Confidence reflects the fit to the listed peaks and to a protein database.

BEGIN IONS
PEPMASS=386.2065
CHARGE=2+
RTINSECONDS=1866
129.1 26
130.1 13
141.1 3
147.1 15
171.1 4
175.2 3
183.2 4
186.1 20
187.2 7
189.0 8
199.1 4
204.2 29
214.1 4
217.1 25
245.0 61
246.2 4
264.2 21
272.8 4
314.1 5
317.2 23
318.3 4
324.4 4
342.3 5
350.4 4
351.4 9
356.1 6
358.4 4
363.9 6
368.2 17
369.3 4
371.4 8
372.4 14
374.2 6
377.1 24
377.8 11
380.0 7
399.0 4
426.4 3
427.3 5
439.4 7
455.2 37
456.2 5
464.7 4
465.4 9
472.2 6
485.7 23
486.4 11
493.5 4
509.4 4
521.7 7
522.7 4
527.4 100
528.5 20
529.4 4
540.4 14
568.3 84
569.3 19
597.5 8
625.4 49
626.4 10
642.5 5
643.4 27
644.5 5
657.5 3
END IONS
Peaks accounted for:
129.1 → y1-H2O
147.1 → y1
186.1 → y2-H2O
204.2 → y2
217.1 → a2
245.0 → b2
264.2 → y5(2+)
314.1 → a3
317.2 → y3
342.3 → b3
377.1 → parent-H2O(2+)
455.2 → b4
456.2 → b4 13C
509.4 → y5-H2O
527.4 → y5
528.5 → y5 13C
568.3 → b5
569.3 → b5 13C
625.4 → b6
626.4 → b6 13C
ID: M[Oxidation]D[Dehydrated]PILGK
Confidence: good
PTMs: oxidation on M1 and dehydration on D2 | Molecular formula: C34H58N8O10S | Calculated monoisotopic mass: 770.3997 Da | Mass error: -1.6 ppm | Cleavages seen: 5 of 6 | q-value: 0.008 | Source protein: DUF4393 domain-containing protein (NWMN_0274, A0A0H3KFS4) | Protein positions: 1-7 | Protein's organism: Staphylococcus aureus | Precursor neutral mass: 770.398 Da

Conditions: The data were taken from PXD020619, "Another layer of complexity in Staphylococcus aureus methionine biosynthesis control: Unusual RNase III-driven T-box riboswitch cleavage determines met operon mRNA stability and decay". Material from Staphylococcus aureus subsp. aureus str. Newman was analysed. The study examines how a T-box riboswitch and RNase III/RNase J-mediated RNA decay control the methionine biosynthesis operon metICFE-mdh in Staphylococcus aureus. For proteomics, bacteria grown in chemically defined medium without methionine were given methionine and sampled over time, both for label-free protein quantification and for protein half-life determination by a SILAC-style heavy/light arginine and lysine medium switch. Sample details: strain: Newman; material: cells; medium: chemically defined medium without methionine; treatment: methionine addition after methionine deprivation; dose: 10 mM methionine; time: 60 min after methionine addition; method: Orbitrap Elite, label-free. The proteins underwent trypsin digestion. MS2 fragmentation method: CID. Low-resolution MS/MS; allow 0.5 m/z on fragment masses.